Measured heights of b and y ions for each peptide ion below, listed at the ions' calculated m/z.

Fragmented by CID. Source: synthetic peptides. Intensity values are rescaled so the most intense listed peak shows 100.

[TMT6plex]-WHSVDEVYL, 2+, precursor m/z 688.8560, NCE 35
> 295.165/11 [y2]
> 394.234/1 [y3]
> 416.250/1 [b1]
> 427.722/9 [b5(2+)]
> 492.243/46 [b6(2+)]
> 541.777/87 [b7(2+)]
> 553.308/4 [b2]
> 623.309/100 [b8(2+)]
> 640.340/2 [b3]
> 739.409/6 [b4]
> 854.436/5 [b5]
> 983.478/6 [b6]
> 1082.547/26 [b7]

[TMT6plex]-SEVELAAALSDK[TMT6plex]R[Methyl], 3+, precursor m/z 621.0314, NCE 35
> 189.135/3 [y1]
> 273.700/100 [y2(2+)]
> 317.202/2 [b1]
> 331.213/2 [y3(2+)]
> 374.729/3 [y4(2+)]
> 431.271/4 [y5(2+)]
> 446.245/8 [b2]
> 466.790/2 [y6(2+)]
> 502.309/4 [y7(2+)]
> 537.827/4 [y8(2+)]
> 545.313/7 [b3]
> 546.393/20 [y2]
> 594.369/14 [y9(2+)]
> 658.890/14 [y10(2+)]
> 661.419/2 [y3]
> 674.356/28 [b4]
> 708.425/14 [y11(2+)]
> 748.451/5 [y4]
> 772.946/8 [y12(2+)]
> 787.440/16 [b5]
> 836.980/12 [b12(2+)]
> 858.477/13 [b6]
> 861.536/4 [y5]
> 929.514/10 [b7]
> 932.573/3 [y6]
> 1000.551/11 [b8]
> 1003.610/3 [y7]
> 1074.647/3 [y8]
> 1113.635/4 [b9]
> 1200.667/1 [b10]
> 1315.694/31 [b11]
> 1316.774/17 [y10]

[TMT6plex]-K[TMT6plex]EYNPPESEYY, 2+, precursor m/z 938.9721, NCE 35
> 345.145/2 [y2]
> 545.818/13 [b5(2+)]
> 587.428/6 [b1]
> 594.345/2 [b6(2+)]
> 658.866/25 [b7(2+)]
> 702.382/15 [b8(2+)]
> 716.471/9 [b2]
> 766.904/57 [b9(2+)]
> 787.314/5 [y6]
> 848.435/57 [b10(2+)]
> 879.534/12 [b3]
> 884.367/67 [y7]
> 993.577/100 [b4]
> 998.410/2 [y8]
> 1090.630/6 [b5]
> 1161.474/1 [y9]
> 1316.725/3 [b7]
> 1532.800/2 [b9]

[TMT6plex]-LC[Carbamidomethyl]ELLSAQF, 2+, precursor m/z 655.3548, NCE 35
> 294.145/24 [y2]
> 365.182/7 [y3]
> 452.214/22 [y4]
> 565.298/7 [y5]
> 632.328/5 [b3]
> 678.382/2 [y6]
> 745.412/20 [b4]
> 858.496/100 [b5]
> 945.528/46 [b6]
> 1016.565/64 [b7]
> 1144.623/2 [b8]

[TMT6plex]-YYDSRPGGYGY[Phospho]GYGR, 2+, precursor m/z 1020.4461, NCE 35
> 393.234/5 [b1]
> 556.297/5 [b2]
> 671.324/100 [b3]
> 673.322/2 [b10(2+)]
> 685.288/6 [y12(2+)]
> 695.255/1 [y5]
> 752.276/3 [y6]
> 758.356/3 [b4]
> 824.333/1 [y14(2+)]
> 904.880/2 [b13(2+)]
> 914.457/17 [b5]
> 915.340/6 [y7]
> 933.390/4 [b14(2+)]
> 1011.510/7 [b6]
> 1029.383/3 [y9]
> 1068.531/2 [b7]
> 1125.553/1 [b8]
> 1126.435/17 [y10]
> 1282.536/1 [y11]
> 1288.616/2 [b9]
> 1369.568/57 [y12]
> 1484.595/1 [y13]
> 1647.659/1 [y14]
> 1865.773/1 [b14]

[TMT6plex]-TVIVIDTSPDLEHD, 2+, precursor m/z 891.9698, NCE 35
> 271.104/15 [y2]
> 331.218/9 [b1]
> 400.146/7 [y3]
> 430.286/19 [b2]
> 513.230/14 [y4]
> 514.712/5 [y9(2+)]
> 543.370/36 [b3]
> 620.788/1 [y11(2+)]
> 628.257/4 [y5]
> 642.439/54 [b4]
> 677.330/2 [y12(2+)]
> 725.310/47 [y6]
> 755.523/41 [b5]
> 812.342/25 [y7]
> 825.451/65 [b13(2+)]
> 870.550/100 [b6]
> 913.390/37 [y8]
> 971.597/24 [b7]
> 1028.417/19 [y9]
> 1058.630/42 [b8]
> 1141.501/16 [y10]
> 1155.682/2 [b9]
> 1240.569/15 [y11]
> 1270.709/29 [b10]
> 1353.653/10 [y12]
> 1383.793/18 [b11]
> 1452.722/5 [y13]
> 1512.836/55 [b12]

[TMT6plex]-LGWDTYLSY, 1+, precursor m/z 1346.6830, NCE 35
> 400.276/3 [b2]
> 586.355/10 [b3]
> 701.382/95 [b4]
> 802.430/33 [b5]
> 947.415/15 [y7]
> 965.493/86 [b6]
> 1078.577/100 [b7]
> 1165.609/63 [b8]

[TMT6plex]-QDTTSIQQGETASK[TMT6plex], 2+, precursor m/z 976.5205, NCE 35
> 358.229/19 [b1]
> 376.276/24 [y1]
> 463.308/37 [y2]
> 473.256/100 [b2]
> 534.345/25 [y3]
> 574.303/21 [b3]
> 635.393/60 [y4]
> 675.351/30 [b4]
> 762.383/51 [b5]
> 764.435/14 [y5]
> 821.457/84 [y6]
> 875.467/55 [b6]
> 949.515/41 [y7]
> 1003.526/52 [b7]
> 1077.574/73 [y8]
> 1131.584/48 [b8]
> 1188.606/11 [b9]
> 1190.658/32 [y9]
> 1277.690/43 [y10]
> 1317.648/43 [b10]
> 1378.738/29 [y11]
> 1418.696/17 [b11]
> 1479.785/91 [y12]
> 1489.733/22 [b12]
> 1576.765/23 [b13]
> 1594.812/39 [y13]

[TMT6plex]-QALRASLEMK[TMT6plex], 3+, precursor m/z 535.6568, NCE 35
> 188.642/3 [y1(2+)]
> 254.162/2 [y2(2+)]
> 358.229/18 [b1]
> 375.225/3 [y4(2+)]
> 376.276/61 [y1]
> 385.248/6 [b5(2+)]
> 428.764/1 [b6(2+)]
> 429.266/38 [b2]
> 454.260/6 [y6(2+)]
> 485.306/6 [b7(2+)]
> 507.316/100 [y2]
> 542.350/21 [b3]
> 549.827/59 [b8(2+)]
> 588.852/6 [y8(2+)]
> 636.359/55 [y3]
> 698.451/1 [b4]
> 749.443/16 [y4]
> 836.475/11 [y5]
> 856.520/2 [b6]
> 907.512/17 [y6]
> 969.604/2 [b7]
> 1098.647/4 [b8]
> 1229.687/2 [b9]

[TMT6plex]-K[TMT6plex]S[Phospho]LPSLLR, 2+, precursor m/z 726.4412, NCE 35
> 288.203/5 [y2]
> 401.287/5 [y3]
> 488.319/2 [y4]
> 582.843/3 [b6(2+)]
> 585.372/100 [y5]
> 587.428/27 [b1]
> 639.385/7 [b7(2+)]
> 698.456/78 [y6]
> 865.454/8 [y7]
> 867.510/7 [b3]
> 1164.679/3 [b6]
> 1277.763/15 [b7]

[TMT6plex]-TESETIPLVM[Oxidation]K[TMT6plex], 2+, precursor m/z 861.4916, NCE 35
> 331.218/4 [b1]
> 376.276/11 [y1]
> 416.762/1 [y5(2+)]
> 460.260/23 [b2]
> 473.304/3 [y6(2+)]
> 523.311/9 [y2]
> 523.828/2 [y7(2+)]
> 547.292/7 [b3]
> 588.349/1 [y8(2+)]
> 622.380/5 [y3]
> 676.335/29 [b4]
> 696.386/5 [y10(2+)]
> 735.464/1 [y4]
> 777.383/47 [b5]
> 832.516/100 [y5]
> 890.467/93 [b6]
> 945.600/9 [y6]
> 987.520/3 [b7]
> 1046.648/12 [y7]
> 1100.604/13 [b8]
> 1175.691/5 [y8]
> 1199.672/23 [b9]
> 1262.723/13 [y9]
> 1346.708/4 [b10]
> 1391.765/3 [y10]

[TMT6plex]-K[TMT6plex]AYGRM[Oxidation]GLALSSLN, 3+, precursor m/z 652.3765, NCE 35
> 587.428/56 [b1]
> 619.858/22 [b7(2+)]
> 676.400/6 [b8(2+)]
> 711.918/28 [b9(2+)]
> 768.460/50 [b10(2+)]
> 811.976/39 [b11(2+)]
> 855.492/100 [b12(2+)]
> 912.034/67 [b13(2+)]